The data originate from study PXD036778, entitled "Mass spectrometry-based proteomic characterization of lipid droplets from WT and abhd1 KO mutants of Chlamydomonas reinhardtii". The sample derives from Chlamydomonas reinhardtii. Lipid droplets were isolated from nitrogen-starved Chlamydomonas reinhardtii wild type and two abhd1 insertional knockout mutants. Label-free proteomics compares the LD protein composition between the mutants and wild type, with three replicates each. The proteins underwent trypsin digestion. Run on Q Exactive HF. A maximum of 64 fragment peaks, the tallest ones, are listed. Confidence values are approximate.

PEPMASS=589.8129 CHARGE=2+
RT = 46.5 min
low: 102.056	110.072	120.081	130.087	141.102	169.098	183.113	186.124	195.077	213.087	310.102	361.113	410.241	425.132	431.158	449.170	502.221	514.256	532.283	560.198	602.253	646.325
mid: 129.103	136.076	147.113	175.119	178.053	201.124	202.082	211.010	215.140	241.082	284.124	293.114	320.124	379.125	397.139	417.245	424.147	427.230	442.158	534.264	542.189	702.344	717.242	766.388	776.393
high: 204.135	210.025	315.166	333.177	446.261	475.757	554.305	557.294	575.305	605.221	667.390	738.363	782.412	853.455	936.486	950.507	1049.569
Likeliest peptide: EVPADLHIER 99%
Modified residues: none
Formula: C51H83N15O17
Calculated mass: 1177.6091 Da
Intensity explained: 38%
Cleavages seen: 8 of 9
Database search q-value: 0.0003
Protein match: DUF1214 domain-containing protein (CHLRE_01g018450v5, A0A2K3E602)
Position in protein: 201-210
Protein's organism: Chlamydomonas reinhardtii
Measured neutral mass: 1177.611 Da
Stretches of unproven order: I8-E9
Interpreted peaks: 102.056 a_1 | 110.072 imm. H | 175.119 y_1 | 201.124 a_2 | 284.124 internal PAD | 417.245 y_3 | 427.230 y_7++ | 475.757 y_8++ | 534.264 internal PADLH | 554.305 y_4 | 667.390 y_5 | 782.412 y_6 | 853.455 y_7 | 950.507 y_8 | 1049.569 y_9